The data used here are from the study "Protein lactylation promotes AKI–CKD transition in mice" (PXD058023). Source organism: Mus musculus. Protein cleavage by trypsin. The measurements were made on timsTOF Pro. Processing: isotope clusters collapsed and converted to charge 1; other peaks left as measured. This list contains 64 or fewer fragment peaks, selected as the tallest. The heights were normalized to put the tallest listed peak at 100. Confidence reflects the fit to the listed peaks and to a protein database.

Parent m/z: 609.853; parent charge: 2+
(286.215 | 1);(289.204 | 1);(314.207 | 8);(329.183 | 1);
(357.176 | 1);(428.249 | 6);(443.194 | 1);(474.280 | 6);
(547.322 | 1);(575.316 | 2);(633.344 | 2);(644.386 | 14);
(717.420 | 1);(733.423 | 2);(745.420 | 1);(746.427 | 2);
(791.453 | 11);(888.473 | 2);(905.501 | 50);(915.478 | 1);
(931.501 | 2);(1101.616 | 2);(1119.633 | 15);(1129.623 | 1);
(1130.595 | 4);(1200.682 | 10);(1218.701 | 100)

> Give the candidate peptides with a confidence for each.
VK(hib)NFGIWLR - strong, 90%

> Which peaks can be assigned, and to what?
- y3, 474.280
- y5, 644.386
- y6, 791.453
- y7, 905.501
- y8, 1119.633
- b2, 314.207
- b3, 428.249
- b4, 575.316
- b6, 745.420
- b7, 931.501
- y7-NH3, 888.473
- a2, 286.215
- a4, 547.322
- precursor, 1218.701
- int(K(hib)N), 329.183